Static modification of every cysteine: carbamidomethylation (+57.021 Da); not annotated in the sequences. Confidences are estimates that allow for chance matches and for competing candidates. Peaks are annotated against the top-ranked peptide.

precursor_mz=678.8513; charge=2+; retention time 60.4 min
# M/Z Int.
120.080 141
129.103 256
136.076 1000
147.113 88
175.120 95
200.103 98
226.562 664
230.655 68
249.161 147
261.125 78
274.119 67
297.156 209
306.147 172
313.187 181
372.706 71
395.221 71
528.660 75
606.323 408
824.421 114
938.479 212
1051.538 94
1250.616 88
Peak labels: 147.113 = y1 | 606.323 = y5 | 824.421 = y7 | 938.479 = y8 | 1051.538 = y9 | 306.147 = b3 | 129.103 = y1-H2O | 200.103 = internal-AQ | 297.156 = internal-PAQ | 120.080 = F immonium | 136.076 = Y immonium
Candidate: AAYLNFAPAQYK [90%]
PTMs: none | Calculated mass: 1355.6874 Da | Error: +0.5 ppm | Intensity explained: 64% | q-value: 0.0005 | From protein: HCP-like protein (FOMPIDRAFT_1042199, S8E1V3) | Observed mass: 1355.688 Da

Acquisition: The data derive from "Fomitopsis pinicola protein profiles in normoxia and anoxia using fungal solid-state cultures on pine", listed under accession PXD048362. Sample species: Fomitopsis pinicola. Enzyme used for proteolysis: trypsin. The mass spectrometer used for acquisition was Orbitrap Exploris 480.